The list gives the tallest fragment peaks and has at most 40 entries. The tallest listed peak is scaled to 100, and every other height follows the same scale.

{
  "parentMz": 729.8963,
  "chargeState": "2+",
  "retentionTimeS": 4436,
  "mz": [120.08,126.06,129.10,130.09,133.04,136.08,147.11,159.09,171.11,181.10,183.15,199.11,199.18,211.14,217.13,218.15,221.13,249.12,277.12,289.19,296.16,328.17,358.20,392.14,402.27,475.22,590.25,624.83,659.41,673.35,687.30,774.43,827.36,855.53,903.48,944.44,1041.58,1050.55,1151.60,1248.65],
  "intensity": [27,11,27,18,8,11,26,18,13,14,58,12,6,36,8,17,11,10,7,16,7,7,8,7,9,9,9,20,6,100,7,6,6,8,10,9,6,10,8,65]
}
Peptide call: LPPTFEDASVIAAK
Confidence: 99%
Calculated monoisotopic mass: 1457.7766 Da; Bond coverage: 11 of 13; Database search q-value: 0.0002; Order taken from the database: A8-V10
Peaks accounted for: 120.08 is Imm-F, 129.10 is y1-H2O, 130.09 is y1-NH3, 147.11 is y1, 171.11 is int(PT-CO), 181.10 is int(PT-H2O), 183.15 is a2, 199.11 is int(PT), 211.14 is b2, 218.15 is y2, 221.13 is int(TF-CO), 249.12 is int(TF), 277.12 is int(FE), 289.19 is y3, 296.16 is int(PPT), 392.14 is int(FED), 402.27 is y4, 475.22 is int(PTFE), 590.25 is int(PTFED), 624.83 is y12++, 659.41 is y7, 673.35 is y13++, 687.30 is int(PPTFED), 774.43 is y8, 903.48 is y9, 1050.55 is y10, 1151.60 is y11, 1248.65 is y12

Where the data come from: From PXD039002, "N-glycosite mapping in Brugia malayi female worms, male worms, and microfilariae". Species: Brugia malayi. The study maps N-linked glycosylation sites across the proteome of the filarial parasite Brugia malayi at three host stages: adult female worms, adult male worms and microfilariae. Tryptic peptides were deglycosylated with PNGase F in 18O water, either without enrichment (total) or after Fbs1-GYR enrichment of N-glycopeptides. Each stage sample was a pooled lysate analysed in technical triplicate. Sample details: material: microfilariae; time: microfilariae; treatment: PNGase F deglycosylation in 18O water; extract: total tryptic peptides (no enrichment). Enzymatic digestion was performed using trypsin. Acquisition: HCD on Q Exactive.